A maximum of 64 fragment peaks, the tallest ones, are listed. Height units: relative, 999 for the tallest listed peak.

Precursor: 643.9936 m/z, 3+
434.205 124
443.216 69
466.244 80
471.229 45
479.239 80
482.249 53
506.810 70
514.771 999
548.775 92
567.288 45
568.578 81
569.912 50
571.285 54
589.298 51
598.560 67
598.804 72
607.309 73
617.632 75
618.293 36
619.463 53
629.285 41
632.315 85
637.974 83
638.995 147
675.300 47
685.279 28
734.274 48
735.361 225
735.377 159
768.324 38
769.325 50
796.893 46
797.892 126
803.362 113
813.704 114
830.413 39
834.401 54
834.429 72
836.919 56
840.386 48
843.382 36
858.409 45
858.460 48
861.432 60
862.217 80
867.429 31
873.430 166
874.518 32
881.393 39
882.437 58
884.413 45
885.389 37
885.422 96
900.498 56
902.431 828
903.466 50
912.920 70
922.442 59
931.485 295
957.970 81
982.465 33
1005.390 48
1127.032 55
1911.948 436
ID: QSGTRDGTVPPVGESFPAK
Assignment confidence: 90%
Alternatives: -
Elemental formula: C83H132N24O29 | Calculated monoisotopic mass: 1928.9592 Da | Cleavages seen: 5 of 18 | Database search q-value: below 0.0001 | Protein's organism: Caulobacter vibrioides | Precursor neutral mass: 1928.959 Da | Order not fixed by the main ion series: Q1-T8, G13-K19
Fragment matches:
  514.771 y10++
  902.431 b9
  931.485 y9
  735.361 y7
  803.362 b8
  548.775 b11++
  466.244 y9++
  834.429 y8
  589.298 b12-H2O++
  884.413 b9-H2O
  618.293 b13-NH3++
  982.465 b10-NH3
  685.279 b7-NH3

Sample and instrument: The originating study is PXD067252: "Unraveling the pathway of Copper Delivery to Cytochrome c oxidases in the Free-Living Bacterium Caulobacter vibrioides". Sample from Caulobacter vibrioides NA1000. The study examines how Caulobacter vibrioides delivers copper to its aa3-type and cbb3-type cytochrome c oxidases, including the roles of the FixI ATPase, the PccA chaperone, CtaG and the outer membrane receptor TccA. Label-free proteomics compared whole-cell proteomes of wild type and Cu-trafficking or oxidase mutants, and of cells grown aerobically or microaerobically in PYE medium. Recorded for this sample: strain: NA1000; material: whole cells. Proteins were cut into peptides with trypsin. For these measurements the instrument was timsTOF Pro.